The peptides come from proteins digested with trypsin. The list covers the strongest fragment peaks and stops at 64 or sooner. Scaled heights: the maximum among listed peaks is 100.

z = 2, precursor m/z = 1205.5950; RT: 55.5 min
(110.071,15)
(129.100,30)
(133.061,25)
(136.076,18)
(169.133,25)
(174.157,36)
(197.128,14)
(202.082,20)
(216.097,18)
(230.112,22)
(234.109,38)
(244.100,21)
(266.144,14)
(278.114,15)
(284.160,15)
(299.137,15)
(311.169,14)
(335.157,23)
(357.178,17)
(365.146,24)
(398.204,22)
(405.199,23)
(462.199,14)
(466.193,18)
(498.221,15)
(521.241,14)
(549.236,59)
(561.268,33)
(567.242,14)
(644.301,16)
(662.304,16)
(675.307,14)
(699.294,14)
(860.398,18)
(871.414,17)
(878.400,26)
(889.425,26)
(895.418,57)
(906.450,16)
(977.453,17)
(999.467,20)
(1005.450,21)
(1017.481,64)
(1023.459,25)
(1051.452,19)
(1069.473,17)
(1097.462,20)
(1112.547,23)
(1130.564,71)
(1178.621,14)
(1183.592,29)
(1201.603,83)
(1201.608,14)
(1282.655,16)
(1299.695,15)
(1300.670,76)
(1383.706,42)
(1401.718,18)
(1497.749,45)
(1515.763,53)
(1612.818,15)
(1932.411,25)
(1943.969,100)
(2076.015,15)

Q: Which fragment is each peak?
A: y1 = 133.061, y2 = 234.109, y3 = 335.157, y4 = 498.221, y6 = 699.294, y8 = 895.418, b3 = 357.178, b7 = 889.425, b8 = 1017.481, b9 = 1130.564, b10 = 1201.603, b11 = 1300.670, b12 = 1401.718, b13 = 1515.763, b14 = 1612.818, b18 = 2076.015, b7-18 = 871.414, b8-18 = 999.467, b9-18 = 1112.547, b10-18 = 1183.592, b11-18 = 1282.655, b12-18 = 1383.706, b13-18 = 1497.749, a2 = 216.097, PV-28 internal = 169.133, PV internal = 197.128, SN internal = 202.082, NY internal = 278.114, PVS internal = 284.160, SNY internal = 365.146, NPVS internal = 398.204, SNYT internal = 466.193, PVSNY internal = 561.268, Imm-H = 110.071, Imm-Y = 136.076

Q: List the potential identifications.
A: ENLFFTHQLAVTNPVSNYTTN
Match probability: 90%